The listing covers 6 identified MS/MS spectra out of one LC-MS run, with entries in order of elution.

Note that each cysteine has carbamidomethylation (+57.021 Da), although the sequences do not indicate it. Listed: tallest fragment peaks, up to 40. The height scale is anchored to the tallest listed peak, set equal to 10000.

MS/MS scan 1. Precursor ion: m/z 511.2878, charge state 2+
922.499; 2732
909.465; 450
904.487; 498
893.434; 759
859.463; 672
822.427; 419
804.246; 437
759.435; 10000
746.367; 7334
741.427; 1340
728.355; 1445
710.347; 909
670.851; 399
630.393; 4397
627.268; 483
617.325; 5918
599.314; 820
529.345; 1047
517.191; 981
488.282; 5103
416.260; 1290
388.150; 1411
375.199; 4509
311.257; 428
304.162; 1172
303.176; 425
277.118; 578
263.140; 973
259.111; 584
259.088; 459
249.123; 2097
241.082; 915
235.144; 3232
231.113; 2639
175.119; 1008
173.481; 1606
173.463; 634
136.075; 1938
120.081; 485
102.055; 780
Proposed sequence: VYETIIQR, very high
Residues whose order the peaks leave open: none
Ions assigned: 175.119 (y1+ +R) | 303.176 (y2+ +Q) | 416.260 (y3+ +I) | 529.345 (y4+ +I) | 630.393 (y5+ +T) | 759.435 (y6+ +E) | 922.499 (y7+ +Y) | 263.140 (b2+ +VY) | 741.427 (y6-H2O+) | 904.487 (y7-H2O+) | 235.144 (a2+) | 102.055 (E immonium) | 136.075 (Y immonium)
Probably mixed in: EFEELAER, 2+, precursor 511.74. Ions: 277.118 (b2+) | 304.162 (y2+) | 375.199 (y3+) | 488.282 (y4+) | 617.325 (y5+) | 746.367 (y6+) | 893.434 (y7+)

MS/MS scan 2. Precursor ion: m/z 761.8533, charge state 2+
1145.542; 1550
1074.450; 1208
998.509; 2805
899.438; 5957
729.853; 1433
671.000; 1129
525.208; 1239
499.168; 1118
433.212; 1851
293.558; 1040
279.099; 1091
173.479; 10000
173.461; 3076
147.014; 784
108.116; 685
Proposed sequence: DYVM[+15.9949]VSGDVAHWK, high
Residues whose order the peaks leave open: D1-Y2, S6-K13
Ions assigned: 899.438 (y8+) | 998.509 (y9+ +V) | 1145.542 (y10+ +M[+15.9949]) | 279.099 (b2+ +DY) | 525.208 (b4+ +VM[+15.9949]) | 729.853 (prec-CH4SO++) | 433.212 (internal VM[+15.9949]VS)

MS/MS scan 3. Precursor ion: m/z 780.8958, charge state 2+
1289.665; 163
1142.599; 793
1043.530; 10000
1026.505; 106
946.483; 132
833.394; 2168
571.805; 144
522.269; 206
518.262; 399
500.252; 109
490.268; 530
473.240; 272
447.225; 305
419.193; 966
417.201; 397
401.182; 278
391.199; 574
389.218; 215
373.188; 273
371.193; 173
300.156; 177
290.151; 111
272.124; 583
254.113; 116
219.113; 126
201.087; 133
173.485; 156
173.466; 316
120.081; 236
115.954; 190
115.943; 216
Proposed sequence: EAAFVPIPGCTTAAR, high
Residues whose order the peaks leave open: E1-A2, P8-R15
Ions assigned: 833.394 (y8+) | 417.201 (y8++) | 946.483 (y9+ +I) | 1043.530 (y10+ +P) | 522.269 (y10++) | 1142.599 (y11+ +V) | 571.805 (y11++) | 1289.665 (y12+ +F) | 201.087 (b2+ +EA) | 272.124 (b3+ +A) | 419.193 (b4+ +F) | 518.262 (b5+ +V) | 1026.505 (y10-NH3+) | 254.113 (b3-H2O+) | 401.182 (b4-H2O+) | 500.252 (b5-H2O+) | 391.199 (a4+) | 490.268 (a5+) | 219.113 (internal AF) | 290.151 (internal AAF) | 389.218 (internal AAFV) | 120.081 (F immonium)

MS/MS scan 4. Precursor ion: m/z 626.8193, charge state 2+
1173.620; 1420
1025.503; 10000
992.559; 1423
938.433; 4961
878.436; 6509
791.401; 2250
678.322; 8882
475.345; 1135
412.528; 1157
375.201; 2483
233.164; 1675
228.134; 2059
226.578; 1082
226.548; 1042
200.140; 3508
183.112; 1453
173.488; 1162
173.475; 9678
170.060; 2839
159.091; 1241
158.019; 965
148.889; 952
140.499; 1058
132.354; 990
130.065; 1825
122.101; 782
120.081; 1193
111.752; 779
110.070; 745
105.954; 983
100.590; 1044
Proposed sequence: NLFSLPENYR, high
Residues whose order the peaks leave open: N1-L2, P6-R10
Ions assigned: 678.322 (y5+) | 791.401 (y6+ +L) | 878.436 (y7+ +S) | 1025.503 (y8+ +F) | 228.134 (b2+ +NL) | 375.201 (b3+ +F) | 200.140 (a2+) | 120.081 (F immonium)

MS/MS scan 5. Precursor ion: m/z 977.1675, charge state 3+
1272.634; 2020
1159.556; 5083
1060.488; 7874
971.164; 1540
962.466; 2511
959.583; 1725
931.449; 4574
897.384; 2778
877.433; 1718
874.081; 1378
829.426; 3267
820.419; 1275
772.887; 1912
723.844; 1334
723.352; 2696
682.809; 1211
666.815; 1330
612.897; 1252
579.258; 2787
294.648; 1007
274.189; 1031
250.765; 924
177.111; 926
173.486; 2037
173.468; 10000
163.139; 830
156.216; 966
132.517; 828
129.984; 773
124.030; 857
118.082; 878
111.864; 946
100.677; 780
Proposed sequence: LVM[+15.9949]IENM[+15.9949]VKPEEVLIVENDEGEIVR, high
Residues whose order the peaks leave open: L1-V8, K9-E12, N18-I23, V24-R25
Ions assigned: 274.189 (y2+ +VR) | 931.449 (y8+) | 1060.488 (y9+ +E) | 1159.556 (y10+ +V) | 1272.634 (y11+ +I) | 962.466 (b8+) | 723.352 (b12++) | 772.887 (b13++ +V) | 829.426 (b14++ +L) | 820.419 (b14-H2O++) | 971.164 (prec-H2O+++)

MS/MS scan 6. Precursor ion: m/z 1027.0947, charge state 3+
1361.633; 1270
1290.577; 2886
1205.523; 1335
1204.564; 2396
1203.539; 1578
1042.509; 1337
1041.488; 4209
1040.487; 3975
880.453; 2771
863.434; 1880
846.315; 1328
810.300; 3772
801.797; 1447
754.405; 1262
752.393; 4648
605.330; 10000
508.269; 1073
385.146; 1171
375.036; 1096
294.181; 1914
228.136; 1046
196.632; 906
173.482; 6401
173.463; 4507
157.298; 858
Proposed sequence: GGLEQEYEHADDCDVASYCQFPDVFK, high
Residues whose order the peaks leave open: G1-L3, E4-D14, D23-V24, F25-K26
Ions assigned: 294.181 (y2+ +FK) | 508.269 (y4+ +DV) | 605.330 (y5+ +P) | 752.393 (y6+ +F) | 880.453 (y7+ +Q) | 1040.487 (y8+ +C) | 1203.539 (y9+ +Y) | 1290.577 (y10+ +S) | 1361.633 (y11+ +A) | 228.136 (b3+ +GGL) | 810.300 (b14++) | 863.434 (y7-NH3+) | 801.797 (b14-NH3++) | 1041.488 (y8+ iso1)

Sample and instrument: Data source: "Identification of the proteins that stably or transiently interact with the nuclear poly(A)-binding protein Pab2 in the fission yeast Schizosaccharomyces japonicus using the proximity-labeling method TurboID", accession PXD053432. This sample is of Schizosaccharomyces japonicus origin. Cells lysed in RIPA buffer; biotinylated proteins captured on streptavidin beads, trypsin-digested, desalted on SOLAµ plates; label-free nanoLC-MS/MS (Easy-nLC 1200, 60-min C18 gradient) on Orbitrap Fusion; MaxQuant search. Sample conditions: material: vegetative cells; genotype: Pab2-TurboID fusion; treatment: bait: Pab2-TurboID proximity labeling; extract: streptavidin enrichment of biotinylated proteins. The proteins were cleaved with trypsin. Instrument: Orbitrap Fusion, HCD.